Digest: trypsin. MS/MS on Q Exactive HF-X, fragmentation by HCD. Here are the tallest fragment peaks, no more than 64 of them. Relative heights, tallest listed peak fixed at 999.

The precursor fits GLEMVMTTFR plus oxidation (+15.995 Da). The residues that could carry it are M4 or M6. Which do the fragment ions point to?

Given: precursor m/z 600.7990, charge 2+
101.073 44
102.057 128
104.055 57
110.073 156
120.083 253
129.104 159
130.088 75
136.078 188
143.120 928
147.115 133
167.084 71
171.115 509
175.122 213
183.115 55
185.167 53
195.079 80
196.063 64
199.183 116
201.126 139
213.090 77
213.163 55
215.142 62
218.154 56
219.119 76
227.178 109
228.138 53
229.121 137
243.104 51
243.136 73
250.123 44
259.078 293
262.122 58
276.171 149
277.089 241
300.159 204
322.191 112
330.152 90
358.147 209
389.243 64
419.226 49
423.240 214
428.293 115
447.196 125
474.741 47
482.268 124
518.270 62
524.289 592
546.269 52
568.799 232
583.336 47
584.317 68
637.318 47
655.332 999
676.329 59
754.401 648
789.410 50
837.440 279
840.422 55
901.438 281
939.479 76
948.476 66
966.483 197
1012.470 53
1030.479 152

The site that agrees with b4 at 447.196, y5 at 655.332 and y6 at 754.401 is M4 and not M6. Assigned site M4: GLEM[Oxidation]VMTTFR.

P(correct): 99%
Marked peaks: 655.332: y5 | 143.120: a2 | 754.401: y6 | 524.289: y4 | 171.115: b2 | 259.078: int(EM[Oxidation]-H2O) | 901.438: y7 | 837.440: y7-CH4SO | 120.083: immonium F | 277.089: int(EM[Oxidation]) | 568.799: prec-CH4SO^2 | 423.240: y3 | 175.122: y1 | 300.159: b3 | 966.483: y8-CH4SO | 1030.479: y8 | 102.057: immonium E | 447.196: b4 | 482.268: b5-CH4SO | 322.191: y2 | 243.136: int(LE) | 215.142: int(LE-CO) | 518.270: a5 | 104.055: immonium M | 1012.470: y8-H2O | 546.269: b5 | 637.318: y5-H2O